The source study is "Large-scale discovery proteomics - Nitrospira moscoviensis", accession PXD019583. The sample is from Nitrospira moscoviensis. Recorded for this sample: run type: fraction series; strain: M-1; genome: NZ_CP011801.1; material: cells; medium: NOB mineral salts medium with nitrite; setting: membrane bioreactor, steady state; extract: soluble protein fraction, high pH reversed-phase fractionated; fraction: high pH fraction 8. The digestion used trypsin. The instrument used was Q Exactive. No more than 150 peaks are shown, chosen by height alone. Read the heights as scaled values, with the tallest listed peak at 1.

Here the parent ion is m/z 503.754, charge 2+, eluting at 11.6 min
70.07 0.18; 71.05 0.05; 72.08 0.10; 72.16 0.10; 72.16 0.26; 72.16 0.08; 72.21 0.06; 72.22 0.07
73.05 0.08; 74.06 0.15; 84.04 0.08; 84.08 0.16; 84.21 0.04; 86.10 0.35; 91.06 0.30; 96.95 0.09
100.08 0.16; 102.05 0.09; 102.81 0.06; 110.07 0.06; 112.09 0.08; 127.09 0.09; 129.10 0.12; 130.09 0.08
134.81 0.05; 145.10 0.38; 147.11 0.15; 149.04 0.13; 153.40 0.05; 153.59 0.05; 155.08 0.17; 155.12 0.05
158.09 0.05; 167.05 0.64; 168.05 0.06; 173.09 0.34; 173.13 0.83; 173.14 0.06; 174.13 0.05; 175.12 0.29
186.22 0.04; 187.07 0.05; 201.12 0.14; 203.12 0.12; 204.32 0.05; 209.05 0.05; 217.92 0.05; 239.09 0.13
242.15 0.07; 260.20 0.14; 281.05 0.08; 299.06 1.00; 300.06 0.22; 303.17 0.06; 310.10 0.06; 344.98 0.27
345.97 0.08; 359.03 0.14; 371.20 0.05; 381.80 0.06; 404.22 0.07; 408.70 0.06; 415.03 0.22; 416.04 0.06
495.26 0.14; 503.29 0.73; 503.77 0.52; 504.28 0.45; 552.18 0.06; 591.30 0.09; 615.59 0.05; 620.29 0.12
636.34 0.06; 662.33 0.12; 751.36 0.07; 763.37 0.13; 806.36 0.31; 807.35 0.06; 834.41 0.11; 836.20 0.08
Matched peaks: y1 (147.11); y2 (260.20); y5 (591.30); y6 (662.33); y7 (763.37); y8 (834.41); b2 (173.09); y1-H2O (129.10); y1-NH3 (130.09); y8-H2O++ (408.70); b2-H2O (155.08); a2 (145.10); Imm-T (74.06); Imm-E-H2O (84.04); Imm-K-NH3 (84.08); Imm-L/I (86.10); Imm-E (102.05)
Call: ATATADSELK (secure)
PTMs: none; Bonds covered: 6 of 9; Source protein: Uncharacterized protein (NITMOv2_3645, A0A0K2GHE7); Location: 2-11; Species: Nitrospira moscoviensis; Neutral mass: 1005.493 Da